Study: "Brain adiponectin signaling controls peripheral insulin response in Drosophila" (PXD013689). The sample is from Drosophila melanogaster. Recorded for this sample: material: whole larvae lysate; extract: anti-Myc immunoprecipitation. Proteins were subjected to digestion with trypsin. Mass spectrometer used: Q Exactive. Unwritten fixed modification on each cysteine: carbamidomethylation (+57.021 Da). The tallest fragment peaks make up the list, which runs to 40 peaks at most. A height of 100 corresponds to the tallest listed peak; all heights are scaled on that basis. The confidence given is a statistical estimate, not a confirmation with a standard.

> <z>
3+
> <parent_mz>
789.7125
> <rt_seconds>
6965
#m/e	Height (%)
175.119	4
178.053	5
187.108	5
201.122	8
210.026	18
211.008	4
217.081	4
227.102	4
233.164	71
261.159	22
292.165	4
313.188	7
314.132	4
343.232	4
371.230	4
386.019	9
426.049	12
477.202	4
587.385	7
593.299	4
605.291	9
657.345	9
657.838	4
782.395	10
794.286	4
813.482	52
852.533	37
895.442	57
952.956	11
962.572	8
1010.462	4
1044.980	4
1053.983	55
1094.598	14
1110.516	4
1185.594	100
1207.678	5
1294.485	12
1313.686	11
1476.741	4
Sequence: FLSDDPESYKPCDPEIIVSR
Posterior probability: 99%
Calculated mass: 2366.1100 Da
Error: +2.4 ppm
Backbone bonds with an ion: 12 of 19
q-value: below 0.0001
From protein: Spectrin beta chain (beta-Spec, Q00963)
Species: Drosophila melanogaster
Observed mass: 2366.116 Da
Residues the ladder does not order: P6-E7, P11-D13, P14-E15, I16-S19
Annotated peaks:
y1 175.119
VS internal 187.108
LS internal 201.122
ES internal 217.081
PE internal 227.102
a2 233.164
b2 261.159
YK internal 292.165
PES internal 314.132
y5 587.385
y10^2 593.299
PESYK internal 605.291
y11^2 657.345
y13^2 782.395
y7 813.482
y15^2 895.442
y16^2 952.956
y17^2 1010.462
b18-NH3^2 1044.980
y18^2 1053.983
y19^2 1110.516
y10 1185.594
y11 1313.686
y12 1476.741